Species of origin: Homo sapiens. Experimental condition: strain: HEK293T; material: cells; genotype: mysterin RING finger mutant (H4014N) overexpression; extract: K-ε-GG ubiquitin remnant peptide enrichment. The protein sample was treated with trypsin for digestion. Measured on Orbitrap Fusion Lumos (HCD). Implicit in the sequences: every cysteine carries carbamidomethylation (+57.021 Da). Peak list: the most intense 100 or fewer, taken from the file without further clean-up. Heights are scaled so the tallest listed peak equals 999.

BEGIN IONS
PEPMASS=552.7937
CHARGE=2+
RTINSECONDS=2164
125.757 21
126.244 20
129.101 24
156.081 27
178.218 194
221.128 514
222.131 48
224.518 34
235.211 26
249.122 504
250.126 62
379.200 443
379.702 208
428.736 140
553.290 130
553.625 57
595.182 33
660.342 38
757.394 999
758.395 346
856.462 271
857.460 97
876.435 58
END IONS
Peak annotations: y4 at 660.342 | y5 at 757.394 | y5^2 at 379.200 | y6 at 856.462 | y6^2 at 428.736 | b2 at 249.122 | a2 at 221.128 | a2 13C at 222.131 | b2 13C at 250.126 | y5^2 13C at 379.702 | y5 13C at 758.395 | y6 13C at 857.460
Best hit: TFVPK(gg)NER
Certainty: fairly high, 90%
Monoisotopic mass: 1103.5724 Da
Error: +0.4 ppm
Bond coverage: 3 of 7
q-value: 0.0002
Protein match: RNA cytosine C(5)-methyltransferase NSUN2 (NSUN2, Q08J23)
Residues: 688-695
Species: Homo sapiens